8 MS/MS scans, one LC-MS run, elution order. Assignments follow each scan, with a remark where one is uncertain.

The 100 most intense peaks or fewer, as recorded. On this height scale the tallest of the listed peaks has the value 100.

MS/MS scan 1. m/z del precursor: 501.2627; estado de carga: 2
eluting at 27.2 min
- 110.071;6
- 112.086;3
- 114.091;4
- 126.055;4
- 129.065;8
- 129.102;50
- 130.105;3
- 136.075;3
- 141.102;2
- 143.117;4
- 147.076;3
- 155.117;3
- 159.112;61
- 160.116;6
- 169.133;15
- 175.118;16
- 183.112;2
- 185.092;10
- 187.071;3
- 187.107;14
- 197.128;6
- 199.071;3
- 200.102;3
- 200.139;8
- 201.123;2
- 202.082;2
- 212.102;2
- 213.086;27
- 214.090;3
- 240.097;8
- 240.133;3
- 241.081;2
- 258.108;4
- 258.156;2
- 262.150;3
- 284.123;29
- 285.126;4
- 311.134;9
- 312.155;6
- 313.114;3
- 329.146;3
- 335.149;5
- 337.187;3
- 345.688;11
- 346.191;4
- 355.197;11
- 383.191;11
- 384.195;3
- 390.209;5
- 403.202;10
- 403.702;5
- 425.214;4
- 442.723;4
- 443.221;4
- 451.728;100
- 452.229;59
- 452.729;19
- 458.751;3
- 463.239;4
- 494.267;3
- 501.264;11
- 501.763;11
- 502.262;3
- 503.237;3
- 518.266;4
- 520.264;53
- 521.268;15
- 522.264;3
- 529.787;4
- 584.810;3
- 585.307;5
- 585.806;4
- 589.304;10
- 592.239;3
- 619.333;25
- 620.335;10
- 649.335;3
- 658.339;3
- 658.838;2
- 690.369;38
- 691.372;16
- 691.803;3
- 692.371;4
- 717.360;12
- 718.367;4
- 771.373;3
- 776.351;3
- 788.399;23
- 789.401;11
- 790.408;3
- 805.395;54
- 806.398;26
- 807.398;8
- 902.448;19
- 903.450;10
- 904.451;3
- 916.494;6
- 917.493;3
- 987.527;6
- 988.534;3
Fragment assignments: 175.118 is y1+ +R, 335.149 is y2+ +C[Carbamidomethyl], 463.239 is y3+ +K, 520.264 is y4+ +G, 619.333 is y5+ +V, 690.369 is y6+ +A, 345.688 is y6++, 805.395 is y7+ +D, 403.202 is y7++, 902.448 is y8+ +P, 451.728 is y8++, 197.128 is b2+ +VP, 312.155 is b3+ +D, 383.191 is b4+ +A, 503.237 is y4-NH3+, 442.723 is y8-H2O++, 169.133 is a2+, 355.197 is a4+, 501.264 is prec++, 185.092 is PD-CO internal, 187.071 is DA internal, 213.086 is PD internal, 284.123 is PDA internal, 112.086 is imm(R-NH3), 214.090 is PD internal M+1, 285.126 is PDA internal M+1, 346.191 is y6++ M+1, 384.195 is b4+ M+1, 403.702 is y7++ M+1, 443.221 is y8-H2O++ M+1, 452.229 is y8++ M+1, 452.729 is y8++ M+2, 501.763 is prec++ M+1, 502.262 is prec++ M+2, 521.268 is y4+ M+1, 620.335 is y5+ M+1, 691.372 is y6+ M+1, 692.371 is y6+ M+2, 806.398 is y7+ M+1, 807.398 is y7+ M+2, 903.450 is y8+ M+1, 904.451 is y8+ M+2
Top candidate: VPDAVGKC[Carbamidomethyl]R (99%)

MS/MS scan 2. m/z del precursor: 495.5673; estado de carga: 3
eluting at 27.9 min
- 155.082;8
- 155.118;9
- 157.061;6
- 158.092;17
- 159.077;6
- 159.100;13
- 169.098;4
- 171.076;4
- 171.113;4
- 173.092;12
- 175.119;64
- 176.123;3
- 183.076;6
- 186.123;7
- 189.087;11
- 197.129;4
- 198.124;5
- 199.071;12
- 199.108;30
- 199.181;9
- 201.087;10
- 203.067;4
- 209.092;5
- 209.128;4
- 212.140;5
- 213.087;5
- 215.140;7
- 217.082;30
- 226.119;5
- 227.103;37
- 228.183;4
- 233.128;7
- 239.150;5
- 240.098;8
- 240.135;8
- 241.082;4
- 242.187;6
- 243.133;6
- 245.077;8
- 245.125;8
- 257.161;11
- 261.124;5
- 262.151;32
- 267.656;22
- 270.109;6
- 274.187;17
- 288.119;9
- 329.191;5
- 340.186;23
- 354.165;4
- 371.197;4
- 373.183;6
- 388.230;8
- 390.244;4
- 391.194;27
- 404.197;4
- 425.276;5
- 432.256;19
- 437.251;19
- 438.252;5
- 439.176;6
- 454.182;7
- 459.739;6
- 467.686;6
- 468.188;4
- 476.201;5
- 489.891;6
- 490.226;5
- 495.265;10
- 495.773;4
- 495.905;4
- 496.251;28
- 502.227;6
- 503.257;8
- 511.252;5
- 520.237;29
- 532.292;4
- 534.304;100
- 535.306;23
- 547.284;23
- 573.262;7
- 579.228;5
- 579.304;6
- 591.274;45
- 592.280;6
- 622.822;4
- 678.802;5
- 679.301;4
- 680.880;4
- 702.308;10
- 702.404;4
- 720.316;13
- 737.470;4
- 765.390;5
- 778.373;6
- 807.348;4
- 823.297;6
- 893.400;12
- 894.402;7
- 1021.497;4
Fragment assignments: 175.119 is y1+ +R, 274.187 is y2+ +V, 437.251 is y3+ +Y, 534.304 is y4+ +P, 267.656 is y4++, 778.373 is y6+ +ED, 893.400 is y7+ +D, 1021.497 is y8+ +K, 511.252 is y8++, 678.802 is y10++ +C[Cysteinyl]L, 354.165 is b5++, 476.201 is b7++ +ED, 158.092 is y1-NH3+, 257.161 is y2-NH3+, 467.686 is b7-NH3++, 489.891 is prec-NH3+++, 579.228 is C[Cysteinyl]LKD internal, 176.123 is y1+ M+1, 438.252 is y3+ M+1, 468.188 is b7-NH3++ M+1, 490.226 is prec-NH3+++ M+1, 535.306 is y4+ M+1, 679.301 is y10++ M+1, 894.402 is y7+ M+1
Top candidate: KC[Cysteinyl]LKDEDPYVR (85%)

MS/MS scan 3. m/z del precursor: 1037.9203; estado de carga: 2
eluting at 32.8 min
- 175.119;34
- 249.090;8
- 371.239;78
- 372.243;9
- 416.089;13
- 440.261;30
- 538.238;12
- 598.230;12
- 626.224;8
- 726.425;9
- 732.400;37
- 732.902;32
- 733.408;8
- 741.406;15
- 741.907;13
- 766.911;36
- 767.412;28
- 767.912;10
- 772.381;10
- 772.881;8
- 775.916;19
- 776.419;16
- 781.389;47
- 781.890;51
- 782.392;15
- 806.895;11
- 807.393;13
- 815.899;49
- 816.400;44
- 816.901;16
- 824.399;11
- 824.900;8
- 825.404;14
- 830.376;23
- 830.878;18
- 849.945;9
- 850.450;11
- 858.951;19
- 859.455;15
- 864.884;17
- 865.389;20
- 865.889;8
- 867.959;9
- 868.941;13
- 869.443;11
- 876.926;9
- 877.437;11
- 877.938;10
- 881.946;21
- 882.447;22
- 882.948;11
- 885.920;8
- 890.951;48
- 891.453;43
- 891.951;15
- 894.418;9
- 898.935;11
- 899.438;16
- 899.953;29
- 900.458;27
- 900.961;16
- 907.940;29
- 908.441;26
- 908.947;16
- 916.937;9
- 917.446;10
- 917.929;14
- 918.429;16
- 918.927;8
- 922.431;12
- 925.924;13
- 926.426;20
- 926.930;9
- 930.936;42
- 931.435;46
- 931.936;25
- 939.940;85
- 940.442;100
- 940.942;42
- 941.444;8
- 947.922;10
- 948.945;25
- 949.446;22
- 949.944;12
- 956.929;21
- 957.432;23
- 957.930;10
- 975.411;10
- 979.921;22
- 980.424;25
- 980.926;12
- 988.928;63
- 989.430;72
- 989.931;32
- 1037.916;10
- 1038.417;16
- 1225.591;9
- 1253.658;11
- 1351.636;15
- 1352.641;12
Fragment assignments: 175.119 is y1+ +R, 371.239 is y3+ +PV, 538.238 is y4+ +S[Phospho], 824.399 is y7+ +SAK, 1225.591 is y11+, 830.376 is y15++, 249.090 is b2+ +M[Oxidation]T, 416.089 is b3+ +S[Phospho], 626.224 is b5+ +PI, 440.261 is y4-H3PO4+, 726.425 is y7-H3PO4+, 1351.636 is y13-H3PO4+, 781.389 is y15-H3PO4++, 864.884 is y16-H3PO4++, 598.230 is a5+, 988.928 is prec-H3PO4++, 1037.916 is prec++, 372.243 is y3+ M+1, 781.890 is y15-H3PO4++ M+1, 782.392 is y15-H3PO4++ M+2, 830.878 is y15++ M+1, 865.389 is y16-H3PO4++ M+1, 865.889 is y16-H3PO4++ M+2, 989.430 is prec-H3PO4++ M+1, 989.931 is prec-H3PO4++ M+2, 1038.417 is prec++ M+1, 1352.641 is y13-H3PO4+ M+1
Top candidate: M[Oxidation]TS[Phospho]PIGS[Phospho]GSEKSAKS[Phospho]PVR (98%)

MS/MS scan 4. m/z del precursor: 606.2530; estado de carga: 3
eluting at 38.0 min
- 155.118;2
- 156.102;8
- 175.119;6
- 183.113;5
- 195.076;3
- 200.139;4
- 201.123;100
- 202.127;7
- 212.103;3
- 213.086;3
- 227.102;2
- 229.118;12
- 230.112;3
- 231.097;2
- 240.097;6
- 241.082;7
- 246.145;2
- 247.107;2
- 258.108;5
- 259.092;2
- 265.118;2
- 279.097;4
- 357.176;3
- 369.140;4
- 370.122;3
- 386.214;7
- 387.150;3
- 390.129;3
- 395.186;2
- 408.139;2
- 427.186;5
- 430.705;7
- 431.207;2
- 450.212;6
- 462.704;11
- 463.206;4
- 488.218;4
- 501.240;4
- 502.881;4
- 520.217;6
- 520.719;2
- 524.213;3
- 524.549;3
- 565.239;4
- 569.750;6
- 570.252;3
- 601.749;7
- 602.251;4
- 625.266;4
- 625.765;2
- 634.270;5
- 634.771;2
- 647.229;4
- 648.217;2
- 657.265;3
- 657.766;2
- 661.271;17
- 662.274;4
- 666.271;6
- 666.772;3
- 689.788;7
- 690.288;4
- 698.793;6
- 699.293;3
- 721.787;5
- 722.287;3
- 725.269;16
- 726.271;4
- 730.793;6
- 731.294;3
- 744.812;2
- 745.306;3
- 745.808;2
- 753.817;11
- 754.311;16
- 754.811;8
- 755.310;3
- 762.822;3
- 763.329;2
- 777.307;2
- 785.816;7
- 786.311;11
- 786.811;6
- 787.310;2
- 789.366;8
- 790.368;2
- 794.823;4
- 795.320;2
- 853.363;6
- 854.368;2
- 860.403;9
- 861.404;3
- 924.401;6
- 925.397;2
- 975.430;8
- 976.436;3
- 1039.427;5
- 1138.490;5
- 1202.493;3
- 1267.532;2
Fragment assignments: 175.119 is y1+ +R, 450.212 is y3+ +QM[Oxidation], 565.239 is y4+ +D, 725.269 is y5+ +C[Carbamidomethyl], 853.363 is y6+ +K, 427.186 is y6++, 924.401 is y7+ +A, 462.704 is y7++, 1039.427 is y8+ +D, 520.217 is y8++, 1202.493 is y9+ +Y, 601.749 is y9++, 666.271 is y10++ +E, 730.793 is y11++ +Q[Deamidated], 794.823 is y12++ +Q, 229.118 is b2+ +DI, 357.176 is b3+ +Q, 386.214 is y3-CH4SO+, 501.240 is y4-CH4SO+, 661.271 is y5-CH4SO+, 789.366 is y6-CH4SO+, 395.186 is y6-CH4SO++, 860.403 is y7-CH4SO+, 430.705 is y7-CH4SO++, 975.430 is y8-CH4SO+, 488.218 is y8-CH4SO++, 1138.490 is y9-CH4SO+, 569.750 is y9-CH4SO++, 1267.532 is y10-CH4SO+, 634.270 is y10-CH4SO++, 657.265 is y10-H2O++, 698.793 is y11-CH4SO++, 721.787 is y11-H2O++, 762.822 is y12-CH4SO++, 785.816 is y12-H2O++, 786.311 is y12-NH3++, 201.123 is a2+, 200.139 is AK internal, 230.112 is QQ[Deamidated]-CO internal, 231.097 is Q[Deamidated]E-CO internal, 241.082 is Q[Deamidated]E-H2O internal, 258.108 is QQ[Deamidated] internal, 259.092 is Q[Deamidated]E internal, 279.097 is YD internal, 369.140 is QQ[Deamidated]E-H2O internal, 387.150 is QQ[Deamidated]E internal, 390.129 is EYD-H2O internal, 408.139 is EYD internal, 202.127 is a2+ M+1, 431.207 is y7-CH4SO++ M+1, 463.206 is y7++ M+1, 520.719 is y8++ M+1, 570.252 is y9-CH4SO++ M+1, 602.251 is y9++ M+1, 634.771 is y10-CH4SO++ M+1, 657.766 is y10-H2O++ M+1, 662.274 is y5-CH4SO+ M+1, 666.772 is y10++ M+1, 699.293 is y11-CH4SO++ M+1, 722.287 is y11-H2O++ M+1, 726.271 is y5+ M+1, 731.294 is y11++ M+1, 763.329 is y12-CH4SO++ M+1, 786.811 is y12-NH3++ M+1, 787.310 is y12-NH3++ M+2, 790.368 is y6-CH4SO+ M+1, 795.320 is y12++ M+1, 854.368 is y6+ M+1, 861.404 is y7-CH4SO+ M+1, 925.397 is y7+ M+1, 976.436 is y8-CH4SO+ M+1
Top candidate: DIQQ[Deamidated]EYDAKC[Carbamidomethyl]DQM[Oxidation]R (99%)

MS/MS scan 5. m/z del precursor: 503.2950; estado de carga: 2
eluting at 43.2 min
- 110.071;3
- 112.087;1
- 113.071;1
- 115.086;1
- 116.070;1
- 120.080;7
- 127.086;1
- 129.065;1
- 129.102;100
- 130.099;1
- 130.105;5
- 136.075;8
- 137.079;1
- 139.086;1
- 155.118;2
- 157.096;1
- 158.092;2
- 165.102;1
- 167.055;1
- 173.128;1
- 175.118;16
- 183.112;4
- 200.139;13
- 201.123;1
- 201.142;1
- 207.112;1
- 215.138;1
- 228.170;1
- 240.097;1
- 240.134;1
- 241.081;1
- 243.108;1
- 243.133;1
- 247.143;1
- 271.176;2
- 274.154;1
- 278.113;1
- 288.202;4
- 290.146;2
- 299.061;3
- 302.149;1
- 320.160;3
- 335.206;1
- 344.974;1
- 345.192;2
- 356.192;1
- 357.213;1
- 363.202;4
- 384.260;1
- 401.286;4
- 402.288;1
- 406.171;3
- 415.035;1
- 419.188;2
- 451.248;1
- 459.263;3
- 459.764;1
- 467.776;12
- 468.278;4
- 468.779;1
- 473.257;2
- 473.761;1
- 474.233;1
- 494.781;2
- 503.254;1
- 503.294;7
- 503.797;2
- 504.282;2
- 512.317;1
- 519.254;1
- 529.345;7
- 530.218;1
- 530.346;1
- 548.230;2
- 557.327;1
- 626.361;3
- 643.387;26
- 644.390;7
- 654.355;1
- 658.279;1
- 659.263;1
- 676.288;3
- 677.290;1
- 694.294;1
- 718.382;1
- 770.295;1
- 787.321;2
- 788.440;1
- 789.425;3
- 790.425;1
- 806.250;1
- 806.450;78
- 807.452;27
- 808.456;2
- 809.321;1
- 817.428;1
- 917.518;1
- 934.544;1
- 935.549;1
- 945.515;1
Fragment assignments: 175.118 is y1+ +R, 288.202 is y2+ +L, 401.286 is y3+ +I, 529.345 is y4+ +Q, 643.387 is y5+ +N, 806.450 is y6+ +Y, 934.544 is y7+ +K, 467.776 is y7++, 200.139 is b2+ +AK, 363.202 is b3+ +Y, 718.382 is b6+ +NQI, 158.092 is y1-NH3+, 271.176 is y2-NH3+, 384.260 is y3-NH3+, 512.317 is y4-NH3+, 626.361 is y5-NH3+, 789.425 is y6-NH3+, 917.518 is y7-NH3+, 459.263 is y7-NH3++, 183.112 is b2-NH3+, 345.192 is b3-H2O+, 335.206 is a3+, 494.781 is prec-NH3++, 503.294 is prec++, 243.108 is NQ internal, 278.113 is YN internal, 356.192 is NQI internal, 406.171 is YNQ internal, 519.254 is YNQI internal, 112.087 is imm(R-NH3), 136.075 is imm(Y), 137.079 is imm(Y) M+1, 201.142 is b2+ M+1, 402.288 is y3+ M+1, 459.764 is y7-NH3++ M+1, 468.278 is y7++ M+1, 468.779 is y7++ M+2, 503.797 is prec++ M+1, 530.346 is y4+ M+1, 644.390 is y5+ M+1, 790.425 is y6-NH3+ M+1, 807.452 is y6+ M+1, 808.456 is y6+ M+2, 935.549 is y7+ M+1
Top candidate: AKYNQILR (75%); or AKYNQLLR (25%)
The I/L forms fit the peaks equally well.

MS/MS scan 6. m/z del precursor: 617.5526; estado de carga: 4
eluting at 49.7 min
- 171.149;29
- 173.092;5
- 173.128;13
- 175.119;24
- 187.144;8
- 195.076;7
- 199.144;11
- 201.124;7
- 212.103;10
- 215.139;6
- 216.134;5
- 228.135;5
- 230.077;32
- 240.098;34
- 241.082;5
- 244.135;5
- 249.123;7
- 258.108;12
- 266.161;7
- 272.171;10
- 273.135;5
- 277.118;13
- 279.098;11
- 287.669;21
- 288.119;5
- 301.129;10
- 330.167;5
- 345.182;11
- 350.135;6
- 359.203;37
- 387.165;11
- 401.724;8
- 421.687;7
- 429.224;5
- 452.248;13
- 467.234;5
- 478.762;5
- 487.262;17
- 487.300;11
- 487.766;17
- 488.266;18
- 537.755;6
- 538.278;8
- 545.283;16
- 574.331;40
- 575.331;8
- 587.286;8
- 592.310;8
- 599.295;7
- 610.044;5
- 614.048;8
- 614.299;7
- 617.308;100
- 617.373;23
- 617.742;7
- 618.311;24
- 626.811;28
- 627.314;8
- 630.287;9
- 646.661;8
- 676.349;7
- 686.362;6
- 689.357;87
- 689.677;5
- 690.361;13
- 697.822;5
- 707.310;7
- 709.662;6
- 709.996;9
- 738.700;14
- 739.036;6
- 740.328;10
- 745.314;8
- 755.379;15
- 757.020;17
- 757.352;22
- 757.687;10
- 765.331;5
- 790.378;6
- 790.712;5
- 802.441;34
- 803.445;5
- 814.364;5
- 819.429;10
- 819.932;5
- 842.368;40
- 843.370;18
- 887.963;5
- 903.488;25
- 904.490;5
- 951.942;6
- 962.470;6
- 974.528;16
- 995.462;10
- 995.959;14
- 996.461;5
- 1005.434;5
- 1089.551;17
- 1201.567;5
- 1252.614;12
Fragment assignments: 175.119 is y1+ +R, 487.262 is y4+ +PQS, 244.135 is y4++, 707.310 is y13++, 814.364 is y15++ +VD, 951.942 is y17++ +FK, 995.462 is y18++ +S, 709.662 is y19+++ +H, 757.020 is y21+++ +AA, 199.144 is b2+ +VV, 171.149 is a2+, 709.996 is y19+++ M+1, 757.352 is y21+++ M+1, 757.687 is y21+++ M+2, 995.959 is y18++ M+1, 996.461 is y18++ M+2
Top candidate: VVAAHSFKVDNSSLTGESEPQSR and a sodium ion in place of a proton (+21.982 Da), position not fixed by the fragments (40%)

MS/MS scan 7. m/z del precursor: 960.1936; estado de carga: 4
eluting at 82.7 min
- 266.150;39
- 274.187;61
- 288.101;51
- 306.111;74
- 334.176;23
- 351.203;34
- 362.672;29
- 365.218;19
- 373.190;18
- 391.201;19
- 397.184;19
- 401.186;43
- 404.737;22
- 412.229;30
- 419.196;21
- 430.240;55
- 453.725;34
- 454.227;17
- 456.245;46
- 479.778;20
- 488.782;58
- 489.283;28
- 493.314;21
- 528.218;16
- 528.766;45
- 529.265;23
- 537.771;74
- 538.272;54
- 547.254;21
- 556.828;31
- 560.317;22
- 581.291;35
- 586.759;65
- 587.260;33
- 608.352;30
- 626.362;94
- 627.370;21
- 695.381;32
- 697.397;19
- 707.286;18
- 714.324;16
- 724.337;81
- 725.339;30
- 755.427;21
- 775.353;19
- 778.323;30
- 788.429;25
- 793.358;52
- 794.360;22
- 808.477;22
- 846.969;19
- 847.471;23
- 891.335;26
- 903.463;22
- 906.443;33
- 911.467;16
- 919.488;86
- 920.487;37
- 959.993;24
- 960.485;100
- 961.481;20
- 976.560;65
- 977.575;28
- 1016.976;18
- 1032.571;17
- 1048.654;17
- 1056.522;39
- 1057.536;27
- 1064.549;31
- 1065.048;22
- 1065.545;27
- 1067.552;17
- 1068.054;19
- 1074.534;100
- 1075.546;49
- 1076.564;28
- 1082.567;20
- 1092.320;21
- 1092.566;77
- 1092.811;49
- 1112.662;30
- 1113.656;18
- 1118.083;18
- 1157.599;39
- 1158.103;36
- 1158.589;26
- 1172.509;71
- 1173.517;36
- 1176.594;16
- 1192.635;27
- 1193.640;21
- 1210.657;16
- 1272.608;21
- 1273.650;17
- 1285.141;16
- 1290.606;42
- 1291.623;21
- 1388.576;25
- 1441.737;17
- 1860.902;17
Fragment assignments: 274.187 is y2+ +VR, 528.218 is y4+ +SS[Phospho], 724.337 is y6+ +PV, 362.672 is y6++, 891.335 is y7+ +S[Phospho], 1172.509 is y10+ +PAI, 586.759 is y10++, 1388.576 is y12+ +SE, 306.111 is b3+ +AM[Oxidation]S, 419.196 is b4+ +L, 547.254 is b5+ +Q, 707.286 is b6+ +C[Carbamidomethyl], 778.323 is b7+ +A, 430.240 is y4-H3PO4+, 626.362 is y6-H3PO4+, 793.358 is y7-H3PO4+, 397.184 is y7-H3PO4++, 906.443 is y8-H3PO4+, 453.725 is y8-H3PO4++, 1074.534 is y10-H3PO4+, 537.771 is y10-H3PO4++, 1290.606 is y12-H3PO4+, 288.101 is b3-H2O+, 401.186 is b4-H2O+, 714.324 is b7-CH4SO+, 391.201 is a4+, 456.245 is PTEK internal, 454.227 is y8-H3PO4++ M+1, 538.272 is y10-H3PO4++ M+1, 587.260 is y10++ M+1, 627.370 is y6-H3PO4+ M+1, 725.339 is y6+ M+1, 794.360 is y7-H3PO4+ M+1, 1075.546 is y10-H3PO4+ M+1, 1173.517 is y10+ M+1
Top candidate: AM[Oxidation]SLQC[Carbamidomethyl]APTEKPLSDTIKS[Phospho]PVVSEPAIS[Phospho]PVSS[Phospho]VR (50%); or AM[Oxidation]SLQC[Carbamidomethyl]APTEKPLS[Phospho]DTIKSPVVSEPAIS[Phospho]PVSS[Phospho]VR (15%); or AM[Oxidation]SLQC[Carbamidomethyl]APT[Phospho]EKPLSDTIKSPVVSEPAIS[Phospho]PVSS[Phospho]VR (10%); or AM[Oxidation]SLQC[Carbamidomethyl]APTEKPLSDT[Phospho]IKSPVVSEPAIS[Phospho]PVSS[Phospho]VR (10%)
Localization is not certain.

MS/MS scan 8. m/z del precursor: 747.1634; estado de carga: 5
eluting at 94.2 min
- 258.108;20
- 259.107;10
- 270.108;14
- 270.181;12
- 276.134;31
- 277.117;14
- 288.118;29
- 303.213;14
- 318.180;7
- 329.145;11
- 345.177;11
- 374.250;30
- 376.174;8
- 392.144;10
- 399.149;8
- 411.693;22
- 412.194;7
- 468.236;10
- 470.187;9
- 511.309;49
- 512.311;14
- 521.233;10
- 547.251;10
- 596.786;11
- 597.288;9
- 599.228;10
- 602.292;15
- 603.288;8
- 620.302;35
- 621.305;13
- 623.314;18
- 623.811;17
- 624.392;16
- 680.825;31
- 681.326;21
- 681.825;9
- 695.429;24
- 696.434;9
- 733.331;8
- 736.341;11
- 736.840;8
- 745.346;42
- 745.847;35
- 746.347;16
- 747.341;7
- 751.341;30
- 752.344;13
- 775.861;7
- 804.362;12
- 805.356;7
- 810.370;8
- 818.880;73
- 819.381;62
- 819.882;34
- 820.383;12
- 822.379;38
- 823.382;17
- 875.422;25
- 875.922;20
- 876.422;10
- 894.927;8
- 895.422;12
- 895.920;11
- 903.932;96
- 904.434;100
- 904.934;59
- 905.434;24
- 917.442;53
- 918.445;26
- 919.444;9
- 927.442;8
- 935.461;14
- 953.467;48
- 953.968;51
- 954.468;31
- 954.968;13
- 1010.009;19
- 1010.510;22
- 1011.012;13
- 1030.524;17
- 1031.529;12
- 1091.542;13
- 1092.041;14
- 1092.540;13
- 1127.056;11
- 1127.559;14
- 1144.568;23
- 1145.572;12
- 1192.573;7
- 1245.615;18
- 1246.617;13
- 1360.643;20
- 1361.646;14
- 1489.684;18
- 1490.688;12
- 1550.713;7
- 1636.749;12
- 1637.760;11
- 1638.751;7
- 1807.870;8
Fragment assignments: 303.213 is y2+ +KR, 374.250 is y3+ +A, 511.309 is y4+ +H, 624.392 is y5+ +I, 695.429 is y6+ +A, 917.442 is y7+ +C[Cysteinyl], 1030.524 is y8+ +L, 1144.568 is y9+ +N, 1245.615 is y10+ +T, 623.314 is y10++, 1360.643 is y11+ +D, 680.825 is y11++, 1489.684 is y12+ +E, 745.346 is y12++, 1636.749 is y13+ +F, 818.880 is y13++, 875.422 is y14++ +L, 903.932 is y15++ +G, 953.467 is y16++ +V, 1010.009 is y17++ +L, 1091.542 is y18++ +Y, 1127.056 is y19++ +A, 276.134 is b2+ +FQ, 521.233 is b5+ +SSA, 620.302 is b6+ +V, 751.341 is b7+ +M, 822.379 is b8+ +A, 935.461 is b9+ +L, 1192.573 is b11+ +QE, 1550.713 is b15+, 736.341 is y12-H2O++, 810.370 is y13-NH3++, 894.927 is y15-H2O++, 895.422 is y15-NH3++, 259.107 is b2-NH3+, 602.292 is b6-H2O+, 733.331 is b7-H2O+, 804.362 is b8-H2O+, 805.356 is b8-NH3+, 258.108 is QE internal, 270.108 is EAS-H2O internal, 270.181 is LVG internal, 277.117 is FE internal, 288.118 is EAS internal, 318.180 is GLF internal, 329.145 is QEA internal, 345.177 is SSAV internal, 392.144 is FED internal, 512.311 is y4+ M+1, 621.305 is b6+ M+1, 623.811 is y10++ M+1, 681.326 is y11++ M+1, 681.825 is y11++ M+2, 696.434 is y6+ M+1, 736.840 is y12-H2O++ M+1, 745.847 is y12++ M+1, 746.347 is y12++ M+2, 752.344 is b7+ M+1, 819.381 is y13++ M+1, 819.882 is y13++ M+2, 820.383 is y13++ M+3, 823.382 is b8+ M+1, 875.922 is y14++ M+1, 876.422 is y14++ M+2, 895.920 is y15-NH3++ M+1, 904.434 is y15++ M+1, 904.934 is y15++ M+2, 905.434 is y15++ M+3, 918.445 is y7+ M+1, 919.444 is y7+ M+2, 953.968 is y16++ M+1, 954.468 is y16++ M+2, 954.968 is y16++ M+3, 1010.510 is y17++ M+1, 1011.012 is y17++ M+2, 1031.529 is y8+ M+1, 1092.041 is y18++ M+1, 1092.540 is y18++ M+2, 1127.559 is y19++ M+1, 1145.572 is y9+ M+1, 1246.617 is y10+ M+1, 1361.646 is y11+ M+1, 1490.688 is y12+ M+1, 1637.760 is y13+ M+1, 1638.751 is y13+ M+2
Top candidate: FQSSAVMALQEASEAYLVGLFEDTNLC[Cysteinyl]AIHAKR (90%)

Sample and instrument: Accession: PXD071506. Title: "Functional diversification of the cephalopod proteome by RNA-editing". The study's record names Homo sapiens and Doryteuthis pealeii. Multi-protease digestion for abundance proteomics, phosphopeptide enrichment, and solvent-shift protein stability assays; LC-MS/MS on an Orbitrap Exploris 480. Protease for the digest: trypsin. Instrument and fragmentation method: Orbitrap Exploris 480, HCD.